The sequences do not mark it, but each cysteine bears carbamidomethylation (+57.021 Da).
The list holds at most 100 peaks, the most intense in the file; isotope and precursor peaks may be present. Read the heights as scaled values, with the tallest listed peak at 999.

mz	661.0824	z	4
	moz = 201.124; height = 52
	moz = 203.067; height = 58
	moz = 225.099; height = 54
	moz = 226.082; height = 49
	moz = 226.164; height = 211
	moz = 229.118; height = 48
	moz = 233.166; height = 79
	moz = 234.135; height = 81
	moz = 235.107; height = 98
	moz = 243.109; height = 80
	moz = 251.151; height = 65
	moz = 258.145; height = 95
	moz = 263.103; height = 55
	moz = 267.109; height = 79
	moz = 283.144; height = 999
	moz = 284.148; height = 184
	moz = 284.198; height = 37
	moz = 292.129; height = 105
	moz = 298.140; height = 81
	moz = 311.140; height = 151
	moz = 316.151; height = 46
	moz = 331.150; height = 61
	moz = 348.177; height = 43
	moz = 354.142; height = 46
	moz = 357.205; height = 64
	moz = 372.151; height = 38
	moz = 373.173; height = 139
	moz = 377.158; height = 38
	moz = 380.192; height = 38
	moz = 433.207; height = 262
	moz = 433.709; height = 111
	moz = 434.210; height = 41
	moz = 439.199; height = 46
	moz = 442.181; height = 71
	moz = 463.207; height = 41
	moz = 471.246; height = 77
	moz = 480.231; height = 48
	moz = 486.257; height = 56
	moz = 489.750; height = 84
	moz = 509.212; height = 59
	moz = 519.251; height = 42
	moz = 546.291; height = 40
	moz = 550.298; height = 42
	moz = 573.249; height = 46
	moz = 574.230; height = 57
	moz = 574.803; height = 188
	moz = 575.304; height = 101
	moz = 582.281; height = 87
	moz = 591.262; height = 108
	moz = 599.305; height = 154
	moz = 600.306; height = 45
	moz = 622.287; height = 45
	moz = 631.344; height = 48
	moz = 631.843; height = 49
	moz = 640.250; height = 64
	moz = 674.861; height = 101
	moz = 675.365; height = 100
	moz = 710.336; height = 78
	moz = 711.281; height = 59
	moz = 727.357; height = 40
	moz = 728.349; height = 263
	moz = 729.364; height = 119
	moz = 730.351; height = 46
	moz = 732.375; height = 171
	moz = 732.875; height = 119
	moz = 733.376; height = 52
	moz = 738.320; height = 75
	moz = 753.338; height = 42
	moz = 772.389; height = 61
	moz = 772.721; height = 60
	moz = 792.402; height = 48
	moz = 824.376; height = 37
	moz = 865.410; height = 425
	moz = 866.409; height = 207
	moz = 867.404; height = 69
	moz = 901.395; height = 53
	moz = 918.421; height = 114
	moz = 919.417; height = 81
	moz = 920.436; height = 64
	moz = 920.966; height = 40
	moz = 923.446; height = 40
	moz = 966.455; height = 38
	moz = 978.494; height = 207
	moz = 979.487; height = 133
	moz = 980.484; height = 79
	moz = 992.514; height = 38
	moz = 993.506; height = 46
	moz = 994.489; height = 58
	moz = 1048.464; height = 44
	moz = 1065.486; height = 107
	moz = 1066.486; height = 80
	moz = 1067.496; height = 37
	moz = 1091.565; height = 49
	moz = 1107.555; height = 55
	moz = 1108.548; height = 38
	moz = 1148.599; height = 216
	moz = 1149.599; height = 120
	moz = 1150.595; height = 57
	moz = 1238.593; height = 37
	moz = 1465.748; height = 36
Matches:
  FYQNNK[Label:13C(6)15N(2)]DFIDSLGLLHEQNMAK[Label:13C(6)15N(2)]: confident
PTMs: a heavy SILAC label on K6 and a heavy SILAC label on K22; Chemical formula: C105[13C]12H177N27[15N]4O36S; Theoretical neutral mass: 2640.2977 Da; Precursor error: +1.0 ppm; Intensity explained: 74%; Measured neutral mass: 2640.300 Da; Residues whose order the peaks leave open: F1-Y2, N4-D7, A21-K22
Ion assignments: internal SL 201.124; internal DS 203.067; y2 226.164; internal ID 229.118; internal DF-CO 235.107; internal QN 243.109; internal LH 251.151; internal SLG 258.145; internal DF 263.103; internal HE 267.109; a2 283.144; a2 13C 284.148; internal LGL 284.198; internal YQ 292.129; internal IDS-H2O 298.140; b2 311.140; internal IDS 316.151; internal EQN-H2O 354.142; y3 357.205; internal EQN 372.151; internal DSLG 373.173; internal LHE 380.192; y7 2+ 433.207; y7 2+ 13C 433.709; y7 2+ 13C2 434.210; b3 439.199; y4 471.246; internal NNK[Label:13C(6)15N(2)]D 480.231; y8 2+ 489.750; internal HEQN 509.212; y9 2+ 546.291; y10 2+ 574.803; y10 2+ 13C 575.304; y5-NH3 582.281; y5 599.305; y5 13C 600.306; y11 2+ 631.344; y11 2+ 13C 631.843; y12 2+ 674.861; y12 2+ 13C 675.365; y6-H2O 710.336; y6 728.349; y13 2+ 732.375; y13 2+ 13C 732.875; y13 2+ 13C2 733.376; y7 865.410; y7 13C 866.409; b7-NH3 901.395; b7 918.421; b7 13C 919.417; y8 978.494; b8-NH3 1048.464; b8 1065.486; b8 13C 1066.486; b8 13C2 1067.496; y10 1148.599; y10 13C 1149.599; y10 13C2 1150.595

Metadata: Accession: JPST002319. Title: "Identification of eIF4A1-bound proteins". Sample source (organism): Homo sapiens. The study identifies proteins bound to the translation initiation factor eIF4A1 in HEK293 cells. Lysates from unlabelled naive cells and heavy-labelled cells expressing SBP-tagged eIF4A1 were subjected to streptavidin pulldown and pooled for a single SILAC LC-MS/MS analysis. Recorded for this sample: strain: HEK293; material: cells; extract: streptavidin pulldown; silac mix: light naive cells vs heavy SBP-tagged eIF4A1-expressing cells. Digest: trypsin. MS/MS acquired on Q Exactive.